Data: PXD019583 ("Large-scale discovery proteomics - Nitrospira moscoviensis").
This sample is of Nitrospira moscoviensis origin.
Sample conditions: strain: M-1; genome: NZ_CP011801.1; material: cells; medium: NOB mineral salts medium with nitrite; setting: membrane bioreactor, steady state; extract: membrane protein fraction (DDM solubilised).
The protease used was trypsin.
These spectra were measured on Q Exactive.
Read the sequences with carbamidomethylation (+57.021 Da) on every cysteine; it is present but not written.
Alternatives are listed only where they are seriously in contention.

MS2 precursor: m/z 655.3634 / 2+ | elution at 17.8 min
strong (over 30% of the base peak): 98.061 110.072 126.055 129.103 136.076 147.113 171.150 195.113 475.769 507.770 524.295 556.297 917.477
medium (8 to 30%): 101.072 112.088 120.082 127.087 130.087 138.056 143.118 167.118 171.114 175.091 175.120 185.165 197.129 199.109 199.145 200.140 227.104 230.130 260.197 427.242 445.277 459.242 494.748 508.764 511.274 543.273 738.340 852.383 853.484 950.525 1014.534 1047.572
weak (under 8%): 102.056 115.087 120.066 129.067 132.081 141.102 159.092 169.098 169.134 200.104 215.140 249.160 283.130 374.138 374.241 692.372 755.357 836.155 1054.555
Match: VVPPPEM(ox)VANLK (prob. 0.99)
Mods: oxidation on M7 | Formula: C59H100N14O17S | Calculated monoisotopic mass: 1308.7112 Da | Precursor mass error: +0.8 ppm | Explained intensity: 49% | Bond coverage: 7 of 11 | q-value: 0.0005 | Observed mass: 1308.712 Da | Order taken from the database: P5-V8
Interpreted peaks: 507.770 (y9^2+), 129.103 (y1-H2O), 171.150 (a2), 556.297 (y10^2+), 147.113 (y1), 917.477 (y8), 524.295 (y10-CH4SO^2+), 475.769 (y9-CH4SO^2+), 1014.534 (y9), 130.087 (y1-NH3), 199.145 (b2), 459.242 (y8^2+), 853.484 (y8-CH4SO), 260.197 (y2), 427.242 (y8-CH4SO^2+), 445.277 (y4), 374.241 (y3), 102.056 (Imm-E), 374.138 (int PEM(ox))